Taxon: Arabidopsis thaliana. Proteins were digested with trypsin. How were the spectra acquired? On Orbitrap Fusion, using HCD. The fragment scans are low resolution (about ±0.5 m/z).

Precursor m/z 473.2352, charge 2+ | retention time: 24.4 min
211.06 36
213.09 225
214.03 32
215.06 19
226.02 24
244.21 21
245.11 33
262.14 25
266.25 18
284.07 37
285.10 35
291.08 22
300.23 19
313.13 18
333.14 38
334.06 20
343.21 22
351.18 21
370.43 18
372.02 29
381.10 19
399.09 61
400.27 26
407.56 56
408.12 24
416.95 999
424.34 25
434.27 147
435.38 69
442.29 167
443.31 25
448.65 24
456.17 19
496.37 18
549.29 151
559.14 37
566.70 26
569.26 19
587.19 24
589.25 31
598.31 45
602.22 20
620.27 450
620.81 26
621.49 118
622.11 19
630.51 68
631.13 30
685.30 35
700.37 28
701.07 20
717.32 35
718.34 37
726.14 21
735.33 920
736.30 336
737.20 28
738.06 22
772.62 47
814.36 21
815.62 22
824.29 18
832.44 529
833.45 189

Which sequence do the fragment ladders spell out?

Precursor neutral mass is 944.456 Da (m/z 473.2352, charge state 2+).

y series | from C-terminus | start H2O + H+ (19.018):
y2 262.14: +243.12 = a gap (could be D + K/Q, or E + N, or G + W, or R + S, in either order)
y3 333.14: +71.00 = A
y4 434.27: +101.13 = T
y5 549.29: +115.02 = D
y6 620.27: +70.98 = A
y7 735.33: +115.06 = D
y8 832.44: +97.11 = P
From the end of the y ladder to the whole peptide (MH+): 113.02 = L/I

Together the steps give LPDADTA[gap 243.12], with each open stretch written as its mass. L is written for L/I.

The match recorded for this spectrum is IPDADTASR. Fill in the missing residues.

SR accounts for the 243.12 gap (calc. 243.133).
Its calculated mass is 944.456 Da, and the precursor gives 944.456.

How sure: 99%
Labelled peaks: b2 (211.06), y2-H2O (244.21), y2-NH3 (245.11), y2 (262.14), y3 (333.14), y8++ (416.95), y4 (434.27), y5 (549.29), y6-H2O (602.22), y6 (620.27), y7-H2O (717.32), y7-NH3 (718.34), y7 (735.33), y7 13C (736.30), y8-H2O (814.36), y8 (832.44), y8 13C (833.45)